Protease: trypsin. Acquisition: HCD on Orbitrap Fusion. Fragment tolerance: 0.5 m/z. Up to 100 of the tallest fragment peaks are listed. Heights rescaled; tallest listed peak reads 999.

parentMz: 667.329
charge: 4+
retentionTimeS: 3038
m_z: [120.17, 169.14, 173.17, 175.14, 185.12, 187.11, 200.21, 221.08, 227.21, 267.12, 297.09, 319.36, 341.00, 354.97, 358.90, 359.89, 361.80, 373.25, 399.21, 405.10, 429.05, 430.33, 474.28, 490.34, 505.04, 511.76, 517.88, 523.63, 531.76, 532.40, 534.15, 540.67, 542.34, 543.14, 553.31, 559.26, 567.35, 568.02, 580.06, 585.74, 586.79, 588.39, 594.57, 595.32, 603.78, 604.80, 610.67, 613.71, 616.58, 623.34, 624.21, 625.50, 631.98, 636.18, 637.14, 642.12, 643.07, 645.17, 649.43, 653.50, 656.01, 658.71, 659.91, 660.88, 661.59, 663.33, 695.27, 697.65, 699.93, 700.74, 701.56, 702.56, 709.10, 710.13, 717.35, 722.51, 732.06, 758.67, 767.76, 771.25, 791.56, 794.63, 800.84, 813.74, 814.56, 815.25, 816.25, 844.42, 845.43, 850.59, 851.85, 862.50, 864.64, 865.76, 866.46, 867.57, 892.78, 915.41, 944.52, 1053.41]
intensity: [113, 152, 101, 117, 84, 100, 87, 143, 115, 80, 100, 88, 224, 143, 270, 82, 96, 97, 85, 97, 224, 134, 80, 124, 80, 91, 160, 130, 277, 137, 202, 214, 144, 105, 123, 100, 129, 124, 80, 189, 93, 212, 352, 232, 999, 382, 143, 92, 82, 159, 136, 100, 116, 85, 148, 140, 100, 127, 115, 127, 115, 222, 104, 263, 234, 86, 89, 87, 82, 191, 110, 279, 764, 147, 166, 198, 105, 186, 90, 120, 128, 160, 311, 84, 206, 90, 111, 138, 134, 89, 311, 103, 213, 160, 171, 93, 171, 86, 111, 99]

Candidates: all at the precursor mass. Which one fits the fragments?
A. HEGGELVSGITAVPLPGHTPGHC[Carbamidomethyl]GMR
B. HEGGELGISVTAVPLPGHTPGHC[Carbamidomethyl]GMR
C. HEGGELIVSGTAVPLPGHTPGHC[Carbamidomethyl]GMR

A
Matched b and y ions per candidate: 23 for A, 20 for B and 18 for C.

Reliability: 99%
Annotated peaks: 175.14 = y1, 717.35 = y6, 915.41 = y8, 603.78 = y11²⁺, 709.10 = y13²⁺, 758.67 = y14²⁺, 844.42 = y16²⁺, 800.84 = y24³⁺, 267.12 = b2, 623.34 = b6, 361.80 = b7²⁺, 866.46 = b9, 867.57 = b9+i